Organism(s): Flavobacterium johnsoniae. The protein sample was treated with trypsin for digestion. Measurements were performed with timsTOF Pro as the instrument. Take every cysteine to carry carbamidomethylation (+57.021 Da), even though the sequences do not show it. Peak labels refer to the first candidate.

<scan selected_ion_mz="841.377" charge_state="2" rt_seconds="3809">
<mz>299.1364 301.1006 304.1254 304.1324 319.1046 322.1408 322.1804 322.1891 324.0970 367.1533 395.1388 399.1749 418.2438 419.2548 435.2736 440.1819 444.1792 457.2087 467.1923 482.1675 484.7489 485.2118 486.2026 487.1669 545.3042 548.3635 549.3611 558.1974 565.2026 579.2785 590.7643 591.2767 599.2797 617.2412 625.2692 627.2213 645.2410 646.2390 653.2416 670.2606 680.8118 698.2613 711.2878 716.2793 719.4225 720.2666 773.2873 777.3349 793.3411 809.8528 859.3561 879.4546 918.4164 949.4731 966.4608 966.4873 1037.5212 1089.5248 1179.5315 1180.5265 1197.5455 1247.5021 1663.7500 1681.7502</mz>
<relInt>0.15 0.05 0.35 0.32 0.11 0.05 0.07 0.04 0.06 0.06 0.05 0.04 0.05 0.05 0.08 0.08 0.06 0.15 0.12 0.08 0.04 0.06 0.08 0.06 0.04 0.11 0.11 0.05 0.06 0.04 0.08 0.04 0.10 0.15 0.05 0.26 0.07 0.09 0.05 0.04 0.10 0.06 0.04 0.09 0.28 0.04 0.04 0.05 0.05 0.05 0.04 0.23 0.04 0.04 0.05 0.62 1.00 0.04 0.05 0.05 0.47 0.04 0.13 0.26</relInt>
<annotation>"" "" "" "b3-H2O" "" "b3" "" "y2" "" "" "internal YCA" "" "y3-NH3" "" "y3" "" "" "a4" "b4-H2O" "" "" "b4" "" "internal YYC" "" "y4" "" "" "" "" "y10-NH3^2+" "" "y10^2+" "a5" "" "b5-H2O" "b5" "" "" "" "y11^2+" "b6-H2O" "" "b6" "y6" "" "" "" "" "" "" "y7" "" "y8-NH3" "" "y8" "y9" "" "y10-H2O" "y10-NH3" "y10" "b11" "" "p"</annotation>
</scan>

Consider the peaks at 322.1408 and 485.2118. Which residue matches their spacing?
The distance between the peaks is 163.0710, which fits the residue mass of tyrosine (Y), 163.0633.

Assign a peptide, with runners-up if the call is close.
GTYYCASCGNLLFR
Chance of being right: 99%

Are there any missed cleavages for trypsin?
Zero.

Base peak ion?
You are looking at y9 at m/z 1037.5212, which corresponds to the last 9 residues (ASCGNLLFR), charge 1+.

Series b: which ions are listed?
b3, b4, b5, b6 and b11.

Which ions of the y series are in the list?
y2, y3, y4, y6, y7, y8, y9, y10 and y11.